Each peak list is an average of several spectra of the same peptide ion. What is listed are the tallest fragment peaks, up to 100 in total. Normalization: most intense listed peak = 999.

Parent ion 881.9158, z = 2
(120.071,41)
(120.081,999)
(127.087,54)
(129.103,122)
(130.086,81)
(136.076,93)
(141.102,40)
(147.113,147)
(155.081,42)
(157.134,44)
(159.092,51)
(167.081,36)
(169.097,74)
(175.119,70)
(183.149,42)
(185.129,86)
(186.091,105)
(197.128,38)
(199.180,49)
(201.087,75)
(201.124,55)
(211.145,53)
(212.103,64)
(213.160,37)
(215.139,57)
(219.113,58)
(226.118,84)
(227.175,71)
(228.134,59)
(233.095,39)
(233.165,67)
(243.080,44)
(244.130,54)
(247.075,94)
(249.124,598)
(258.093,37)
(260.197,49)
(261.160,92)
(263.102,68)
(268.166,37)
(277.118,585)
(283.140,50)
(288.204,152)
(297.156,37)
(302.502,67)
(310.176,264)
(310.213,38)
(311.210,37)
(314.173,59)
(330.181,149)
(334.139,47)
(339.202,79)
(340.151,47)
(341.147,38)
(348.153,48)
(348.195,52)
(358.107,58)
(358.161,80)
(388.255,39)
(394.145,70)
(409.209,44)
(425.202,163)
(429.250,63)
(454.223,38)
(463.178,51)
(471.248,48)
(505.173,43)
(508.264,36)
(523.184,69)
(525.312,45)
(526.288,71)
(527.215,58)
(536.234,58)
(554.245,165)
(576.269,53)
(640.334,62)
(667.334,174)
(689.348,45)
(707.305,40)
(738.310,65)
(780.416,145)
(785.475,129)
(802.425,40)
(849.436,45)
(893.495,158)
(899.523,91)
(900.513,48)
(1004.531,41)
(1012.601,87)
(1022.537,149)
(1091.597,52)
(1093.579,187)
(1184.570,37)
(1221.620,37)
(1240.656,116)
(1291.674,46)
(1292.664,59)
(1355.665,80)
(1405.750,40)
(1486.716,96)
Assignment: FEMDFAELLLEDYK, 99%
Molecular formula: C82H119N15O26S
Monoisotopic mass: 1761.8171 Da
Explained intensity: 59%
Annotation: imm F (120.081), y1-H2O+ (129.103), y1-NH3+ (130.086), imm Y (136.076), y1+ (147.113), internal-LL-CO (199.180), internal-AE (201.087), internal-FA (219.113), internal-LL (227.175), internal-MD (247.075), a2+ (249.124), internal-DF (263.102), b2+ (277.118), y2+ (310.176), internal-AEL (314.173), internal-DFA (334.139), internal-LED-H2O (340.151), internal-FAE (348.153), internal-LED (358.161), internal-MDF (394.145), y3+ (425.202), internal-DFAE (463.178), internal-LLED (471.248), b4-H2O+ (505.173), b4+ (523.184), y4-H2O+ (536.234), y4+ (554.245), y5+ (667.334), y6+ (780.416), y7+ (893.495), y8-H2O+ (1004.531), y8+ (1022.537), y9+ (1093.579), y10+ (1240.656), y11+ (1355.665), y12+ (1486.716)

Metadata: The material is from Escherichia coli. The technique used to fragment the peptides was HCD.